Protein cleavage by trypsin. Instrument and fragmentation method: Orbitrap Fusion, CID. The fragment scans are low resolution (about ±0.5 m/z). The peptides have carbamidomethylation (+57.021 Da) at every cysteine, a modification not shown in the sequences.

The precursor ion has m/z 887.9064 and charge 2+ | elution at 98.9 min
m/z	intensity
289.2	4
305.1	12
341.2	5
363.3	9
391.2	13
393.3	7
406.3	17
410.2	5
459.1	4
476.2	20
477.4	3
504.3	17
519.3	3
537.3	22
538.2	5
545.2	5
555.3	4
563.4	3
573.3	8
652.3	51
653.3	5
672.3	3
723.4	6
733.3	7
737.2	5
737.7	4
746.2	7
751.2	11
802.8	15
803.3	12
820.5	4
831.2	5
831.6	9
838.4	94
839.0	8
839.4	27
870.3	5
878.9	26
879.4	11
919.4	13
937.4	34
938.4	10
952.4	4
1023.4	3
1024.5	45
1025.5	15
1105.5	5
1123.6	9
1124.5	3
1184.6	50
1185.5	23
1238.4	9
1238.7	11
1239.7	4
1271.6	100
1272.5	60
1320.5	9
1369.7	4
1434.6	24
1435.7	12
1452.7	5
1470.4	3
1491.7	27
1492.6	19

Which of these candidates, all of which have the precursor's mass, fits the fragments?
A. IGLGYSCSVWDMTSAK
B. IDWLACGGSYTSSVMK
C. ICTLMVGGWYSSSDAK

The answer is A.

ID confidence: 0.99
Peaks accounted for: 305.1 -> y3 +SAK | 406.3 -> y4 +T | 537.3 -> y5 +M | 652.3 -> y6 +D | 937.4 -> y8 +VW | 1024.5 -> y9 +S | 1184.6 -> y10 +C | 1271.6 -> y11 +S | 1434.6 -> y12 +Y | 1491.7 -> y13 +G | 802.8 -> y14++ +L | 831.6 -> y15++ +G | 341.2 -> b4 | 504.3 -> b5 +Y | 1123.6 -> b10 | 1369.7 -> b12 +DM | 519.3 -> y5-H2O | 573.3 -> b6-H2O | 733.3 -> b7-H2O | 1105.5 -> b10-H2O | 1452.7 -> b13-H2O | 476.2 -> a5 | 563.4 -> a6 | 723.4 -> a7 | 838.4 -> y7 or b8 | 919.4 -> b9-H2O or y8-H2O | 878.9 -> p-H2O++ | 538.2 -> y5 isotope | 653.3 -> y6 isotope | 938.4 -> y8 isotope | 1025.5 -> y9 isotope | 1124.5 -> b10 isotope | 1185.5 -> y10 isotope | 1272.5 -> y11 isotope | 1435.7 -> y12 isotope | 1492.6 -> y13 isotope